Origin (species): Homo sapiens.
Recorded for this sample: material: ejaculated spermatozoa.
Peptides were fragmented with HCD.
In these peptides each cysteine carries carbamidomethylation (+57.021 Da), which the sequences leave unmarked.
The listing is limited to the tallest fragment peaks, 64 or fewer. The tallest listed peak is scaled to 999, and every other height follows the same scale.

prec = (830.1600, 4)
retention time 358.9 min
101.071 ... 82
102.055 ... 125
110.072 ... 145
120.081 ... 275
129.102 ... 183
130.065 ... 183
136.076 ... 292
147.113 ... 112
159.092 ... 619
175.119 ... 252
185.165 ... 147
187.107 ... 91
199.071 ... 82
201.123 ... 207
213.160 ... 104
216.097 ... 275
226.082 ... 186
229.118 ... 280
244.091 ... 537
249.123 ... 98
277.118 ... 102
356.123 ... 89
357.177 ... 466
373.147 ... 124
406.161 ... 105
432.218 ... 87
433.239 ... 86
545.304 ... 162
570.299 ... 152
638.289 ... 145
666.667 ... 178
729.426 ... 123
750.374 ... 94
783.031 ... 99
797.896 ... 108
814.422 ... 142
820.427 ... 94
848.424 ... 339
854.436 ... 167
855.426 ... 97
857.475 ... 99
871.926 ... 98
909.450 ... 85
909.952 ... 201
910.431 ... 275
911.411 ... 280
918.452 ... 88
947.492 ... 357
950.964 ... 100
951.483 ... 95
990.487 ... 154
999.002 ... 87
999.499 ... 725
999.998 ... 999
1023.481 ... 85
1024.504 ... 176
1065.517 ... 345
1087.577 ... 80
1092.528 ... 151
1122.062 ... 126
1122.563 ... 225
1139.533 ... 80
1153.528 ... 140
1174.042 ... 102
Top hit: QISM(ox)DLKNELMYQLEQDHDLQAILQER
P(correct): 90%
Could also be: none in contention
PTMs: oxidation on M4; Chemical formula: C141H229N39O49S2; Theoretical neutral mass: 3316.6068 Da; Mass error: +1.2 ppm; Explained intensity: 32%; Bond coverage: 9 of 26; Protein match: ATP-dependent RNA helicase A (DHX9, Q08211); Order not fixed by the main ion series: Q1-E9, Y12-Q13, E15-Q21, A22-I23, Q25-E26
Ion assignments: 101.071 -> a1+, 102.055 -> immonium E, 110.072 -> immonium H, 136.076 -> immonium Y, 175.119 -> y1+, 357.177 -> int(NEL), 432.218 -> y3+, 545.304 -> y4+, 729.426 -> y6+, 797.896 -> y13++, 854.436 -> y14++, 909.952 -> y15-NH3++, 999.998 -> y16++, 1065.517 -> y17++, 1122.062 -> y18++, 1122.563 -> y18++ 13C